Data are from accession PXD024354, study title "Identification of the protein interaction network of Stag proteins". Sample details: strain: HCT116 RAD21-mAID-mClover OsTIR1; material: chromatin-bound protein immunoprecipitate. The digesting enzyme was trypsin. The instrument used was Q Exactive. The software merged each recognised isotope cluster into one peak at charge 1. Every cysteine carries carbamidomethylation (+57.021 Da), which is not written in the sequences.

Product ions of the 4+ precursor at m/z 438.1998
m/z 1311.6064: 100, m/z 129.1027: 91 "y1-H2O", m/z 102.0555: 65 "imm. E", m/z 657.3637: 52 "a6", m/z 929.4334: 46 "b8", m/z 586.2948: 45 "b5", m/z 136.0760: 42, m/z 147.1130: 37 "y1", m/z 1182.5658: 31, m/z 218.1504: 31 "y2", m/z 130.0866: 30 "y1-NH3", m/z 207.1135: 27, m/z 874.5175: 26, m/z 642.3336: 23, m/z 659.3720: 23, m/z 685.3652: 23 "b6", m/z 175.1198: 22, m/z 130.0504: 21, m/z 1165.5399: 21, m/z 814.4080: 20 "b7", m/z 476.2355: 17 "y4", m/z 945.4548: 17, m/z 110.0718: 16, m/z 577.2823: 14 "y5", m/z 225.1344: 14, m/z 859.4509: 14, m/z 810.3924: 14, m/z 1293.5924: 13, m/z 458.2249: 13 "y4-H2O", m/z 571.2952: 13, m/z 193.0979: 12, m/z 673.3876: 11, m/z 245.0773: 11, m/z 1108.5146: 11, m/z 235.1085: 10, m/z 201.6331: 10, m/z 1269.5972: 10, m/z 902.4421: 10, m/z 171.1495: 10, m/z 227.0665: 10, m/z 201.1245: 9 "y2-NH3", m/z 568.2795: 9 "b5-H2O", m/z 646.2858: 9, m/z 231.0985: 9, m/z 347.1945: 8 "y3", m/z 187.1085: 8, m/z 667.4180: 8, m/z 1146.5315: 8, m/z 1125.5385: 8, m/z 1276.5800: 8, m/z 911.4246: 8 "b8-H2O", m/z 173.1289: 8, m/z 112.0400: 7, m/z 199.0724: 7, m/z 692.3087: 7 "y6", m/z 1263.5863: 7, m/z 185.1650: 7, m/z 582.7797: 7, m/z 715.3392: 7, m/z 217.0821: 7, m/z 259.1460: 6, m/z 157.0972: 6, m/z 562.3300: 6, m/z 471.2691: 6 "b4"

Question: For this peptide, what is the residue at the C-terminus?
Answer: Lysine (K).

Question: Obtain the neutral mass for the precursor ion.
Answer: With 1.00728 as the proton mass, (m/z − 1.00728) × 4 = 1748.770 Da.

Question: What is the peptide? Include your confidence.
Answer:
#1 RKDADVEDEDTEEAK, 0.99

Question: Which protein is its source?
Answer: RNA helicase aquarius (AQR, O60306), residues 761 to 775.

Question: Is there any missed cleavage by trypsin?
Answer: Missed sites: 2, after R1 and K2.

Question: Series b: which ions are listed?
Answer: b4, b5, b6, b7 and b8.

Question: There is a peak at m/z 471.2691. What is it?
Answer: The ion observed at m/z 471.2691 is b4. It represents the first 4 residues (RKDA), charge 1+.